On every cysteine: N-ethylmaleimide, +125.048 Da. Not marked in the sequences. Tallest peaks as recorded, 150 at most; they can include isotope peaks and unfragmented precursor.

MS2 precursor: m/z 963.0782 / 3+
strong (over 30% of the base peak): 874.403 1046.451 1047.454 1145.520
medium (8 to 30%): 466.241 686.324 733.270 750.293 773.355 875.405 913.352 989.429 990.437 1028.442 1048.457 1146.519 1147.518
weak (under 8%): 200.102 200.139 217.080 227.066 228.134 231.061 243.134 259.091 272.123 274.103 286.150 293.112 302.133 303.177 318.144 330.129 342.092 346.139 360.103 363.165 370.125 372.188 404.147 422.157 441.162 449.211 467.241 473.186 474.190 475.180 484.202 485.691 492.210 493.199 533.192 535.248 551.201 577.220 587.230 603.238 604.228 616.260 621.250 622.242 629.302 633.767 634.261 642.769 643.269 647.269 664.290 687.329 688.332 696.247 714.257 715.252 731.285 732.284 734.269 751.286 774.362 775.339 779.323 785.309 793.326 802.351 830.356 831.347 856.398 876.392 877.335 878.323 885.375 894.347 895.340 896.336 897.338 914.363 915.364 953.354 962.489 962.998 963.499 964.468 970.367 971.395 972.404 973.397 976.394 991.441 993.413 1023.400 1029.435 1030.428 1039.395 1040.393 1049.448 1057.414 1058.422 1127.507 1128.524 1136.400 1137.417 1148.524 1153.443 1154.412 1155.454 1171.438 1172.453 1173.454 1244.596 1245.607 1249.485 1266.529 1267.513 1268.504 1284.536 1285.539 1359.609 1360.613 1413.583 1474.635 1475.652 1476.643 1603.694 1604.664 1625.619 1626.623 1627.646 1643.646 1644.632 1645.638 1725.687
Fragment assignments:
303.177  y2 +QR
466.241  y3 +Y
629.302  y4 +Y
686.324  y5 +G
773.355  y6 +S
874.403  y7 +T
989.429  y8 +D
1046.451  y9 +G
1145.520  y10 +V
1244.596  y11 +V
1359.609  y12 +D
1474.635  y13 +D
1603.694  y14 +E
802.351  y14^2
200.102  b2 +QA
363.165  b3 +Y
492.210  b4 +E
621.250  b5 +E
750.293  b6 +E
913.352  b7 +Y
970.367  b8 +G
1057.414  b9 +S
1171.438  b10 +N
1284.536  b11 +L
1413.583  b12 +E
1643.646  b14 +DD
286.150  y2-NH3
449.211  y3-NH3
856.398  y7-H2O
1028.442  y9-H2O
1127.507  y10-H2O
793.326  y14-H2O^2
346.139  b3-NH3
475.180  b4-NH3
603.238  b5-H2O
604.228  b5-NH3
732.284  b6-H2O
733.270  b6-NH3
895.340  b7-H2O
953.354  b8-NH3
1039.395  b9-H2O
1153.443  b10-H2O
1154.412  b10-NH3
1266.529  b11-H2O
1267.513  b11-NH3
1625.619  b14-H2O
1725.687  b15-NH3
200.139  internal NL-CO
217.080  internal DT
228.134  internal NL
231.061  internal DD
243.134  internal LE
259.091  internal EE
272.123  internal VGD
274.103  internal GDT
293.112  internal YE
330.129  internal DDV
342.092  internal EDD-H2O
360.103  internal EDD
372.188  internal GSNL
404.147  internal YEE-H2O
422.157  internal YEE
473.186  internal LEDD
551.201  internal YEEE
467.241  y3 isotope
687.329  y5 isotope
688.332  y5 2nd isotope
734.269  b6-NH3 isotope
774.362  y6 isotope
875.405  y7 isotope
896.336  b7-H2O isotope
897.338  b7-H2O 2nd isotope
914.363  b7 isotope
915.364  b7 2nd isotope
990.437  y8 isotope
991.441  y8 2nd isotope
1040.393  b9-H2O isotope
1047.454  y9 isotope
1048.457  y9 2nd isotope
1058.422  b9 isotope
1146.519  y10 isotope
1147.518  y10 2nd isotope
1148.524  y10 3rd isotope
1245.607  y11 isotope
1285.539  b11 isotope
1360.613  y12 isotope
1626.623  b14-H2O isotope
Possible sequences:
1) QAYEEEYGSNLEDDVVGDTSGYYQR 0.99
Chemical formula: C123H175N31O50
Mass error: +0.8 ppm
Intensity explained: 81%
Taxon: Rattus norvegicus
Measured neutral mass: 2886.213 Da

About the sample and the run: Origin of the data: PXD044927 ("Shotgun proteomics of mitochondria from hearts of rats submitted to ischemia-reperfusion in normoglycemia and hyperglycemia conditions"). Source organism: Rattus norvegicus. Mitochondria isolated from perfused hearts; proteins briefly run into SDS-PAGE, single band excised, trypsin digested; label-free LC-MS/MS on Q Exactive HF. The sample: material: cardiac mitochondria; treatment: ex vivo ischemia-reperfusion; medium: hyperglycemic Krebs-Henseleit buffer. Peptides were generated by digestion with trypsin. Instrument of acquisition: Q Exactive HF.